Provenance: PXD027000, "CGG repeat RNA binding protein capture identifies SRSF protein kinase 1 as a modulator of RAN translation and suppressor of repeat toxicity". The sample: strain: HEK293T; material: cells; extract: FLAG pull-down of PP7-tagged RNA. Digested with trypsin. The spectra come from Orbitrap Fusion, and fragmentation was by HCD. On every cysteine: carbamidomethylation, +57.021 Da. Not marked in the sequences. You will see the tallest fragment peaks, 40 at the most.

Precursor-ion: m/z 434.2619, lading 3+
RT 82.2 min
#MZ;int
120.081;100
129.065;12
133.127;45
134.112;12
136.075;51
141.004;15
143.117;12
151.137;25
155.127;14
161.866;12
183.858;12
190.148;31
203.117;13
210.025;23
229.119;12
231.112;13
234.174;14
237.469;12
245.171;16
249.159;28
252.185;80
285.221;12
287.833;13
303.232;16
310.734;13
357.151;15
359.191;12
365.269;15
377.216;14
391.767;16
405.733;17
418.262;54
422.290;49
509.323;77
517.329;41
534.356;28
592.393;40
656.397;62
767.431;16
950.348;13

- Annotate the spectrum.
  151.137 → y1
252.185 → y2
365.269 → y3
422.290 → y4
509.323 → y5
656.397 → y6
190.148 → b2
303.232 → b3
418.262 → b4
517.329 → b5
133.127 → y1-H2O
134.112 → y1-NH3
234.174 → y2-H2O
767.431 → y7-NH3
285.221 → b3-H2O
143.117 → b3-H2O^2+
229.119 → internal-LD
359.191 → internal-SGLT
120.081 → imm(F)

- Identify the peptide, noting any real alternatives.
  GK(+4)LDVQFSGLTK(+4)
Certainty: near certain, 99%

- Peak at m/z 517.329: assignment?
  The signal at m/z 517.329 is annotated b5: the first 5 residues (GKLDV), charge 1+.

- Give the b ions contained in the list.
  b2, b3, b4 and b5.

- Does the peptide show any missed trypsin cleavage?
  No, none.

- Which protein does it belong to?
  Filamin-A (FLNA, P21333), residues 905 to 916.